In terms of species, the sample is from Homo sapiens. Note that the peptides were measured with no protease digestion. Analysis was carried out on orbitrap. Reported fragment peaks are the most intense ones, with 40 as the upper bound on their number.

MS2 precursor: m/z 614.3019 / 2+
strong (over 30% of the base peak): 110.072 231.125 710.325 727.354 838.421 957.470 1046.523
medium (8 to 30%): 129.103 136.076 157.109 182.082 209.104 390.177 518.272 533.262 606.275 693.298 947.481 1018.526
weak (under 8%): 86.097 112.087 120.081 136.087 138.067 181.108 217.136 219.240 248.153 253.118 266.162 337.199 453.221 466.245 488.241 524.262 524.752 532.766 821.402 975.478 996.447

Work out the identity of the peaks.
y1 +Y at 182.082 | y2 +A at 253.118 | y3 +H at 390.177 | y4 +K at 518.272 | b5 at 710.325 | b6 +K at 838.421 | b7 +H at 975.478 | b7²⁺ at 488.241 | b8 +A at 1046.523 | b5-NH3 at 693.298 | b6-NH3 at 821.402 | b7-H2O at 957.470 | a7 at 947.481 | a8 at 1018.526 | internal HA-CO at 181.108 | internal HA at 209.104 | internal KH at 266.162 | internal KHA at 337.199 | imm. H at 110.072 | imm. R-NH3 at 112.087 | imm. F at 120.081 | imm. Y at 136.076

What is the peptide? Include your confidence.
RQYFDKHAY
Probability: 0.99

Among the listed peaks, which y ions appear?
y1, y2, y3 and y4.